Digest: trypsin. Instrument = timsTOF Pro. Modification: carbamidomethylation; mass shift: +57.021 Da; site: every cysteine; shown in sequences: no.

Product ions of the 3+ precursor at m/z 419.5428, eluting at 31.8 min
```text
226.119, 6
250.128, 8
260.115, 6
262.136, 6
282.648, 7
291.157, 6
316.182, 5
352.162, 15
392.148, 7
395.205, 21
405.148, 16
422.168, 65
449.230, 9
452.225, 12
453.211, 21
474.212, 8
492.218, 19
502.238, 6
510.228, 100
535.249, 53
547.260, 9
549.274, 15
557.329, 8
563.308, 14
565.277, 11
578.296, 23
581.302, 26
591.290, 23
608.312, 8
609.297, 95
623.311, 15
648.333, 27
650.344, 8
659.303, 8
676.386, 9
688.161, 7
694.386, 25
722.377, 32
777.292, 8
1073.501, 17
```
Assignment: GTHVDVLLCDK, probability 0.99
Elemental formula: C53H89N15O18S
Calculated monoisotopic mass: 1255.6231 Da
Precursor mass error: -13.1 ppm
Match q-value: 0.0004
Order not fixed by the main ion series: G1-V4, D10-K11
Ions assigned: 262.14 is y2, 422.17 is y3, 535.25 is y4, 648.33 is y5, 395.21 is b4, 510.23 is b5, 609.30 is b6, 722.38 is b7, 405.15 is y3-NH3, 492.22 is b5-H2O, 591.29 is b6-H2O, 581.30 is a6, 694.39 is a7, 352.16 is internal HVD